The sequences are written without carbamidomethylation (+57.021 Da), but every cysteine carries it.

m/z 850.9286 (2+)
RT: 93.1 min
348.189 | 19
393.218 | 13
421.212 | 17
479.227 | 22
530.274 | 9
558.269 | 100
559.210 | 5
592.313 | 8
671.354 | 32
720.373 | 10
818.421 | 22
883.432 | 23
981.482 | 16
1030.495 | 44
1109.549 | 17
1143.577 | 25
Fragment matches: 530.274 is a5, 558.269 is b5, 671.354 is b6, 818.421 is y5, 883.432 is b8, 1030.495 is y7, 1143.577 is y8
Sequences that fit:
- ACVQVLDPK(+114.04)SQWR (80%)
- ACVQVLPDK(+114.04)SQWR (5%)
The peaks leave doubt about the order of one residue pair.

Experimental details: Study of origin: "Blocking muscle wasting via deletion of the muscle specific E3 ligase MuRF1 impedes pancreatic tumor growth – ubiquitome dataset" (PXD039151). The material is from Mus musculus. Experimental condition: material: tibialis anterior muscle (pooled); extract: diGly (K-ε-GG) ubiquitin remnant peptide enrichment. Digestion protease: trypsin. The peptide ions were fragmented by HCD; the mass spectrometer was Orbitrap Fusion Lumos.